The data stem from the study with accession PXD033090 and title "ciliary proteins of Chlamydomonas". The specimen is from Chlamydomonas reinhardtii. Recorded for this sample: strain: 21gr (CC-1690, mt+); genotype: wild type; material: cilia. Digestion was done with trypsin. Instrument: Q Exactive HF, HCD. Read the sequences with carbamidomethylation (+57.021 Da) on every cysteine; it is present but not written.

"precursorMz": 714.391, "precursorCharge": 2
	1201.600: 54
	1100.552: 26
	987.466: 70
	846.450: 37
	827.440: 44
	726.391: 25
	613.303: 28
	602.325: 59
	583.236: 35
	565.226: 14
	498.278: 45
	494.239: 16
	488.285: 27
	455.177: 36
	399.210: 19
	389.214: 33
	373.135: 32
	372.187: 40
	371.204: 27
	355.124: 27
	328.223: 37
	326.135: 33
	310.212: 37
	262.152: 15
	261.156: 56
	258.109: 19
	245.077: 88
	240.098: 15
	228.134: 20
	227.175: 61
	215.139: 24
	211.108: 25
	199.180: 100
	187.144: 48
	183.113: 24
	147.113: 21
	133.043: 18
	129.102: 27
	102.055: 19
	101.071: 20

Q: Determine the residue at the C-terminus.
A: Arginine, symbol R.

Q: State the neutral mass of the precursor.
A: Multiplying (m/z − 1.00728) by 2 gives a neutral mass of 1426.767 Da.

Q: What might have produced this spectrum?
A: LITLCTIDVHSR
Confidence: very high, 99%
Not ruled out: nothing close

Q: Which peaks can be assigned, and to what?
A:
ion	m/z
Imm-C(cam)	133.043
internal IT-CO	187.144
a2	199.180
internal IT	215.139
b2	227.175
y2	262.152
b3-H2O	310.212
b3	328.223
y3	399.210
y8 2+	494.239
y4	498.278
y5	613.303
y6	726.391
y7	827.440
y8	987.466
y9	1100.552
y10	1201.600

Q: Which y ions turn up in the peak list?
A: y2, y3, y4, y5, y6, y7, y8, y9 and y10.

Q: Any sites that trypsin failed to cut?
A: There are none.